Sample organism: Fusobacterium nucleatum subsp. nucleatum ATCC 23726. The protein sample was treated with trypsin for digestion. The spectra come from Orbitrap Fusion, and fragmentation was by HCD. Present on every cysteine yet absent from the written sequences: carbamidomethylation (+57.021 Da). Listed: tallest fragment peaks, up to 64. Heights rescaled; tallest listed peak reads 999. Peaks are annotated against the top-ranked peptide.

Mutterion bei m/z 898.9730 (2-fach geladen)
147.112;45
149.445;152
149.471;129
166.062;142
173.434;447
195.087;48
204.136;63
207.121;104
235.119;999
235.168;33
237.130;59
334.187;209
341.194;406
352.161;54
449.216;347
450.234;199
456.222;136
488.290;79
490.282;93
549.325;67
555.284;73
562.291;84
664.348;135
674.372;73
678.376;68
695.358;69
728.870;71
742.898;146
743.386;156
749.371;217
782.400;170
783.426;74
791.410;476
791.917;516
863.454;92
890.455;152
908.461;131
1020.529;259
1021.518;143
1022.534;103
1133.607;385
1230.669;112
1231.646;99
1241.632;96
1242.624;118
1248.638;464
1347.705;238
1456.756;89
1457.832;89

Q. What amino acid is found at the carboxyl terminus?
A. Lysine, symbol K.

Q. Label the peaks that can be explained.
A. y1 +K at 147.112, y2 +G at 204.136, y3 +H at 341.194, y4 +D at 456.222, y5 +V at 555.284, y7 +GH at 749.371, y10 +GTI at 1020.529, y11 +I at 1133.607, y12 +N(+0.98) at 1248.638, y13 +V at 1347.705, y14^2 +H at 742.898, y15^2 +P at 791.410, b5 at 549.325, b6 +N(+0.98) at 664.348, b14 at 1456.756, b14^2 at 728.870, y15-H2O^2 at 782.400, p-NH3^2 at 890.455, int(GH) at 195.087, int(PH) at 235.119, int(PHV) at 334.187, int(HVN(+0.98)) at 352.161, int(PHVN(+0.98)) at 449.216, y15^2+i at 791.917

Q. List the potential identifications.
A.
#1 SKPHVN(+0.98)IGTIGHVDHGK: almost certain

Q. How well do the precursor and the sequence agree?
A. Theory gives m/z 898.9737; the error is then -0.8 ppm.

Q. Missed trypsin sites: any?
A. Count: 0.

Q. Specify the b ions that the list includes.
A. b5, b6 and b14.

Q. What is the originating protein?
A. Elongation factor Tu (tuf, Q8R603), residues 9 to 25.